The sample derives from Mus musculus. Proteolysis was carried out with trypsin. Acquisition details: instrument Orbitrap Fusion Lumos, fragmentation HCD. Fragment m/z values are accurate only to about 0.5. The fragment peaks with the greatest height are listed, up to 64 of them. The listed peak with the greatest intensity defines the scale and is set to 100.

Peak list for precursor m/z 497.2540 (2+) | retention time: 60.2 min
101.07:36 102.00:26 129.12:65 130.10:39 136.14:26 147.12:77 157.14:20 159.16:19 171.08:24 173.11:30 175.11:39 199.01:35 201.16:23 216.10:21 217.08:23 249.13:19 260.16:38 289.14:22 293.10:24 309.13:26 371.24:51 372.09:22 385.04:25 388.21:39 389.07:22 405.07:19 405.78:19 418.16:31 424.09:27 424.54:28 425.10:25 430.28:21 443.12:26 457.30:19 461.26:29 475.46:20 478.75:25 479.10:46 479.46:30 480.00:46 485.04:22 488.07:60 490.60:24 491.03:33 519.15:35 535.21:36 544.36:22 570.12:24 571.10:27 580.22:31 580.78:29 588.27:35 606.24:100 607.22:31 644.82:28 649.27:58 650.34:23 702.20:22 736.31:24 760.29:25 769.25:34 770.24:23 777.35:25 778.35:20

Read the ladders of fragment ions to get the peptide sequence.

Precursor m/z = 497.2540, charge = 2+, neutral mass = 992.493 Da.

The y series goes from the C-terminus, and its starting value is water plus a proton (19.018):
y1 147.12: +128.10 = K/Q
y2 260.16: +113.04 = L/I
y3 388.21: +128.05 = K/Q
y4 535.21: +147.00 = F
y5 649.27: +114.06 = N
y6 777.35: +128.08 = K/Q
From: last y ion; to: whole peptide (MH+); difference: 216.15 = a gap, perhaps D + T, or E + S

The b series goes from the N-terminus, and its starting value is a proton (1.007):
b2 217.08: +216.07 = a gap, perhaps D + T, or E + S
b? 606.24: +389.16 = an open gap
How far from the last b ion to MH+ minus water? 369.25 = an open gap

So far the sequence reads (216.07 Da)(K/Q)NF(K/Q)L(K/Q), with masses in place of the unread parts. Read L as L or I.

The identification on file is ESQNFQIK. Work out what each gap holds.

216.07: ES, 216.075 by calculation
Total: 992.493 Da calculated, 992.493 Da from the precursor.

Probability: 99%
Ions assigned:
b5 606.24
y1 147.12
y1-H2O 129.12
precursor-H2O²⁺ 488.07
y5 649.27
y3 388.21
y2 260.16
y4 535.21
b2-H2O 199.01
b5 iso1 607.22
y6 777.35
y5 iso1 650.34
b2 217.08